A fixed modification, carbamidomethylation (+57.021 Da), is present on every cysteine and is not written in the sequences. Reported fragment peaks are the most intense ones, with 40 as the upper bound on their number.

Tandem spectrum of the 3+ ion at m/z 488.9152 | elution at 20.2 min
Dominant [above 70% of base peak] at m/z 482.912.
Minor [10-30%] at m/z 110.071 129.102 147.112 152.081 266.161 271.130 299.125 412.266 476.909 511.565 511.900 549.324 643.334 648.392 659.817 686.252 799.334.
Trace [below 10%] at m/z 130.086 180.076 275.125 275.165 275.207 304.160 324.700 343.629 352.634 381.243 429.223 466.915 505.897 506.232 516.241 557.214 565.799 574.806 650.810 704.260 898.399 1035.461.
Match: [+42.0106]-HHEEEIVHHKK
How sure: very high
PTMs: acetylation on the N-terminus; Chemical formula: C64H97N21O19; Calculated monoisotopic mass: 1463.7270 Da; Share of listed intensity explained: 82%; Cleavages seen: 8 of 10; Organism: Homo sapiens; Neutral mass: 1463.724 Da; Residues the ladder does not order: none
Peaks accounted for: [(110.071, "imm. H"), (129.102, "y1-H2O+"), (130.086, "y1-NH3+"), (147.112, "y1+"), (152.081, "a1+"), (180.076, "b1+"), (266.161, "internal-HK"), (275.125, "internal-HH"), (275.165, "y4++"), (275.207, "y2+"), (299.125, "b2-H2O+"), (324.700, "y5++"), (343.629, "b5-H2O++"), (352.634, "b5++"), (381.243, "y6++"), (412.266, "y3+"), (429.223, "y10+++"), (482.912, "precursor-H2O+++"), (549.324, "y4+"), (557.214, "b4-H2O+"), (565.799, "y9-H2O++"), (574.806, "y9++"), (643.334, "y10++"), (648.392, "y5+"), (650.810, "b10-H2O++"), (659.817, "b10++"), (686.252, "b5-H2O+"), (704.260, "b5+"), (799.334, "b6-H2O+"), (898.399, "b7-H2O+"), (1035.461, "b8-H2O+")]

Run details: Sampled organism(s): Homo sapiens. Cleaved with trypsin. The method of fragmentation was HCD.